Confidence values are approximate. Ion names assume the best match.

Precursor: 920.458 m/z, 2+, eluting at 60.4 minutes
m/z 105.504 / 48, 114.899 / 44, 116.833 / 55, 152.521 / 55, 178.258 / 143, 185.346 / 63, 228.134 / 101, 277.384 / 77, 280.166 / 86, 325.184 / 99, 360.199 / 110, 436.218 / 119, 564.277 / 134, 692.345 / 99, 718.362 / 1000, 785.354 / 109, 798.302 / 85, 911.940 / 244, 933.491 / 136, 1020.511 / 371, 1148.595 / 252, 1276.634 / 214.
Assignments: y(4) 360.199, y(7) 718.362, y(9) 933.491, y(12) 1276.634, b(4) 436.218, b(5) 564.277, a(3) 280.166, prec-NH3^2 911.940, int(VQ) 228.134, int(PVQ) 325.184
Likeliest peptide: [Gln->pyro-Glu]-QPVQQQQSSKPNFGAGR - 0.90
Modifications: cyclisation to pyroglutamate on the N-terminus | Calculated mass: 1838.9024 Da | Share of listed intensity explained: 62% | Order not shown by the fragments: Q1-Q4, Q6-S8, S9-K10, P11-F13, G14-R17

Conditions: Yeast (Saccharomyces cerevisiae) strains expressing HA-tagged Tom40 or a Tom40-18 variant were compared with a pdr5-deletion strain carrying the empty p426-ADH vector, four replicates each. The design likely probes proteins associated with the mitochondrial outer membrane translocase Tom40. Sample details: organism: Saccharomyces cerevisiae. Digestion of the proteins employed trypsin. Method used for fragmentation: HCD.